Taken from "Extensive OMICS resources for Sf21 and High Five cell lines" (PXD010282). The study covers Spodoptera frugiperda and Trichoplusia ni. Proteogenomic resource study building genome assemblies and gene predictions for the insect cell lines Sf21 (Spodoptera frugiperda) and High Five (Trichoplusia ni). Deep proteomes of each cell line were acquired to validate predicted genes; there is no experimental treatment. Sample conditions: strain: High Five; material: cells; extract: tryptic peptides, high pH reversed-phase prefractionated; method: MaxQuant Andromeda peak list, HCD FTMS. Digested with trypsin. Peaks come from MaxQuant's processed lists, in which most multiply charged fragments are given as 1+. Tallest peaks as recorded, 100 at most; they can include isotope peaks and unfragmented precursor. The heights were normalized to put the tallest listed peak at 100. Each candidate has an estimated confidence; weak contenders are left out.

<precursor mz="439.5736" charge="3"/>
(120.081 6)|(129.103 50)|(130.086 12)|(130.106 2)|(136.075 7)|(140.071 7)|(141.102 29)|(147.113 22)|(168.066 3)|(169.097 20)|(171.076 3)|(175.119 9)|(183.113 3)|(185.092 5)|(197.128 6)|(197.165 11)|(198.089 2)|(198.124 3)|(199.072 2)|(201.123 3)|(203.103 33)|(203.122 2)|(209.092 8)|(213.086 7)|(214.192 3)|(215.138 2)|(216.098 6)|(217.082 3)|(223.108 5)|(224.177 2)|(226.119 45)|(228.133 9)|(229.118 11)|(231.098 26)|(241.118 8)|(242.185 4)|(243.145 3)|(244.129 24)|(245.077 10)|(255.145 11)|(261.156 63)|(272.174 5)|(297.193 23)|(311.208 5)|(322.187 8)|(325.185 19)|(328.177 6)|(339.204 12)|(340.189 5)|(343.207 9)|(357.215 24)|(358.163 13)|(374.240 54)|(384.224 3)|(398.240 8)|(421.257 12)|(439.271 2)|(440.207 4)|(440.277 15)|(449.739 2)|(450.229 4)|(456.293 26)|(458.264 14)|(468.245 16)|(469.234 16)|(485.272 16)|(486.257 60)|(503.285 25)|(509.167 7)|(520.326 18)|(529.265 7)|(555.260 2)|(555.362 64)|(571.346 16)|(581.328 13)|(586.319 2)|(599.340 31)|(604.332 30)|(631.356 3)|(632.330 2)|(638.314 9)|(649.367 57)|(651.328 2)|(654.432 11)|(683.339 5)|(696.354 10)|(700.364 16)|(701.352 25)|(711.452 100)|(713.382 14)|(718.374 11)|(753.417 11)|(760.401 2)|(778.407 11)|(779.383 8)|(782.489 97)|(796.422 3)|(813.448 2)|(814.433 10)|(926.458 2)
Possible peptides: {"KLDELNTEINK": "confident"}
Mods: none; Share of listed intensity explained: 42%; From protein: Protein lava lamp-like (LOC113508037, A0A7E5X0V2); Protein positions: 2016-2026; Observed mass: 1315.699 Da
Fragment matches: [(261.156, "y(2)"), (486.257, "b(4)"), (374.240, "y(3)"), (129.103, "y(1)-H2O"), (599.340, "b(5)"), (604.332, "y(5)"), (503.285, "y(4)"), (701.352, "y(6)-NH3"), (357.215, "b(3)"), (244.129, "y(2)-NH3"), (147.113, "y(1)"), (571.346, "a(5)"), (469.234, "b(4)-NH3"), (468.245, "b(4)-H2O"), (700.364, "y(6)-H2O"), (485.272, "y(4)-H2O"), (713.382, "b(6)"), (458.264, "a(4)"), (358.163, "internal LDE"), (581.328, "b(5)-H2O"), (130.086, "y(1)-NH3"), (339.204, "b(3)-H2O"), (718.374, "y(6)"), (814.433, "b(7)"), (696.354, "b(6)-NH3"), (529.265, "y(9)-H2O²⁺"), (340.189, "b(3)-NH3"), (242.185, "b(2)"), (243.145, "y(2)-H2O"), (796.422, "b(7)-H2O"), (214.192, "a(2)"), (586.319, "y(5)-H2O"), (813.448, "y(7)-H2O"), (224.177, "b(2)-H2O"), (130.106, "y(1)-H2O+i")]